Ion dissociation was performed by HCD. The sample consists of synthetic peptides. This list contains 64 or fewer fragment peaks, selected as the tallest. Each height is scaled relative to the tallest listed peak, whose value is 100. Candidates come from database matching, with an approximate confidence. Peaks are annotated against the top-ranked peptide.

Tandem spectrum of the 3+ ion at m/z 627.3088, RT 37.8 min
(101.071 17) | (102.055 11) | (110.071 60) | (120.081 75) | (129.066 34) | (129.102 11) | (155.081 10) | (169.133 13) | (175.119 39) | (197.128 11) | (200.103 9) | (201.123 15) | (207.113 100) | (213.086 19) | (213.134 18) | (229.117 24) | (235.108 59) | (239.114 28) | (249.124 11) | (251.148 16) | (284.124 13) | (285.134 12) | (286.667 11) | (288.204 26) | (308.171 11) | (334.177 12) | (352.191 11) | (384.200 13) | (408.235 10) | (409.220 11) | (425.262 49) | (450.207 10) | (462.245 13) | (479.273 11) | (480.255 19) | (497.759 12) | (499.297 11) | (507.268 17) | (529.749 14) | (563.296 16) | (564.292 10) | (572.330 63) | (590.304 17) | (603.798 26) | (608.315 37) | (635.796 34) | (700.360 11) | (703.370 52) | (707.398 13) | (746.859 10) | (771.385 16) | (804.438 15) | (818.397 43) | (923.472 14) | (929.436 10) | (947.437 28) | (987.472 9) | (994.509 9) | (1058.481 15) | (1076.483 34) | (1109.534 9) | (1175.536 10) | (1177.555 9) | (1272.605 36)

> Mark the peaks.
175.119 [y1 +R]; 288.204 [y2 +L]; 425.262 [y3 +H]; 213.134 [y3^2]; 572.330 [y4 +F]; 286.667 [y4^2]; 703.370 [y5 +M]; 352.191 [y5^2]; 818.397 [y6 +D]; 947.437 [y7 +E]; 1076.483 [y8 +E]; 1272.605 [y10 +PV]; 129.066 [b2 +GA]; 200.103 [b3 +A]; 507.268 [b6 +GLH]; 608.315 [b7 +T]; 804.438 [b9 +PV]; 1177.555 [b12 +EED]; 408.235 [y3-NH3]; 929.436 [y7-H2O]; 1058.481 [y8-H2O]; 746.859 [y12-H2O^2]; 239.114 [b4-H2O]; 590.304 [b7-H2O]; 101.071 [a2]; 479.273 [a6]; 169.133 [internal PV-CO]; 197.128 [internal PV]; 201.123 [internal VE-CO]; 229.117 [internal VE]; 251.148 [internal LH]; 285.134 [internal FH]; 308.171 [internal GLH]; 409.220 [internal GLHT]; 102.055 [imm. E]; 110.071 [imm. H]; 120.081 [imm. F]

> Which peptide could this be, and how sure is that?
GAAGLHTPVEEDMFHLR
Posterior probability: 0.99

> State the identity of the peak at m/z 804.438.
The ion observed at m/z 804.438 is b9. It represents the first 9 residues (GAAGLHTPV), charge 1+.

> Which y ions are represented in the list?
y1, y2, y3, y4, y5, y6, y7, y8 and y10.

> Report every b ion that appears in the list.
b2, b3, b6, b7, b9 and b12.